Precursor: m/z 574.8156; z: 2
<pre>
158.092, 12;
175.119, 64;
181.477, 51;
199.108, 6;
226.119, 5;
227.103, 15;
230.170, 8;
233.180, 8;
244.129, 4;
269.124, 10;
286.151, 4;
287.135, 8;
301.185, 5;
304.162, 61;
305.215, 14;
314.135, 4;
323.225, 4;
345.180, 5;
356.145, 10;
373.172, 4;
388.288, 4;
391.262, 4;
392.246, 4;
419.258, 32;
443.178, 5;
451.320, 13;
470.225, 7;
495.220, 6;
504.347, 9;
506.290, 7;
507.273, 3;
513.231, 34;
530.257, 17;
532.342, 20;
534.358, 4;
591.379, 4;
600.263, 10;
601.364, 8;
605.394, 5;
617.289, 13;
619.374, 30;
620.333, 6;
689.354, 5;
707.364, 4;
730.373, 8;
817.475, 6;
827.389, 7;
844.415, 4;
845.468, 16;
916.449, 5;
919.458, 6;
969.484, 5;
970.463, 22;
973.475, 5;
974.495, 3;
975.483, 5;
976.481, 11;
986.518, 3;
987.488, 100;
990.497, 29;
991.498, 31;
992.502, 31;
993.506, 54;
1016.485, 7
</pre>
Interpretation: (tmtpro)-NISPEER, probability 50%; alternatively (tmtpro)-NLSPEER, probability 50%
Measured neutral mass: 1147.617 Da
Assignments, assuming the first:
158.09 y1-NH3+
175.12 y1+
286.15 y2-H2O+
287.14 y2-NH3+
304.16 y2+
305.22 cleaved tag
314.14 internal-SPE
356.15 internal-PEE
391.26 a1+
419.26 b1+
443.18 internal-SPEE
504.35 a2+
513.23 y4-NH3+
530.26 y4+
532.34 b2+
591.38 a3+
600.26 y5-NH3+
601.36 b3-H2O+
617.29 y5+
619.37 b3+
730.37 y6+
817.48 a5+
845.47 b5+

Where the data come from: The study's record names Homo sapiens and Mus musculus. The sample: run type: fraction series; material: hippocampus; tmt channels: wild type and Crbn knockout mice (4 each); fraction: 7. Proteins were digested with trypsin. Spectra were recorded on Orbitrap Eclipse using HCD fragmentation.